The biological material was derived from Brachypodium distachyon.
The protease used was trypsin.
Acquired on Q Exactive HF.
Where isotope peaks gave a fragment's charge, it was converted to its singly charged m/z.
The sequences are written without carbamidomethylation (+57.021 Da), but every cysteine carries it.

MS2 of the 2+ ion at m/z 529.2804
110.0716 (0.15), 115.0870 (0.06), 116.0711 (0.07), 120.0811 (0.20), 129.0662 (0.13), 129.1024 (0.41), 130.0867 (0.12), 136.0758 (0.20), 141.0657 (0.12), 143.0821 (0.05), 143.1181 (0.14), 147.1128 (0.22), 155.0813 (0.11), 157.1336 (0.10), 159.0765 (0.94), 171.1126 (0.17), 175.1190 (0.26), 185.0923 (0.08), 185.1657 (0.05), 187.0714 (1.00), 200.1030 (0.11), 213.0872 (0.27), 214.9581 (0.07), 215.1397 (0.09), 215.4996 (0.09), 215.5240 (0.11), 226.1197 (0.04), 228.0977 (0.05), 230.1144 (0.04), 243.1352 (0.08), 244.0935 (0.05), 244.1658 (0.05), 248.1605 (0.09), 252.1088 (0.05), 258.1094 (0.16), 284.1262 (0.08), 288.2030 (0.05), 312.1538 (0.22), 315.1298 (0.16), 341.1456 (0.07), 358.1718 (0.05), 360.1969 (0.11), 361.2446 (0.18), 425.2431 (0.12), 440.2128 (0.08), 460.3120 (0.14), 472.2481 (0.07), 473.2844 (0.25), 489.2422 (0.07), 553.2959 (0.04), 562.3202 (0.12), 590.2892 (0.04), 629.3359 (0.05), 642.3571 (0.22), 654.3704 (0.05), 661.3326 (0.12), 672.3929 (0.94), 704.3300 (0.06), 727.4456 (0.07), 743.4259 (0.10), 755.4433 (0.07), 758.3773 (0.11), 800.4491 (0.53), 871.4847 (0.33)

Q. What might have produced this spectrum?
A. DAAGAPDVLTK
Est. probability: 0.99

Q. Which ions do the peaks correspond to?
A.
int(AA-CO): 115.0870
int(AG): 129.0662
y1-H2O: 129.1024
y1-NH3: 130.0867
int(AA): 143.0821
y1: 147.1128
a2: 159.0765
int(PD-CO): 185.0923
b2: 187.0714
int(AAG): 200.1030
int(PD): 213.0872
int(LT): 215.1397
int(GAP): 226.1197
a3: 230.1144
y2: 248.1605
b3: 258.1094
int(APD): 284.1262
int(PDV): 312.1538
b4: 315.1298
int(GAPD): 341.1456
y3: 361.2446
y4: 460.3120
y6: 672.3929
y7: 743.4259
y8: 800.4491
y9: 871.4847

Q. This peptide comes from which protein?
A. Plastid lipid-associated protein/fibrillin conserved domain-containing protein (LOC100832297, I1J335), residues 267 to 277.

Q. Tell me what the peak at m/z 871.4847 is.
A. m/z 871.4847 is labelled y9, which refers to the last 9 residues (AGAPDVLTK), charge 1+.

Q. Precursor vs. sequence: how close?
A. The calculated value is m/z 529.2798, and the resulting error is +1.0 ppm.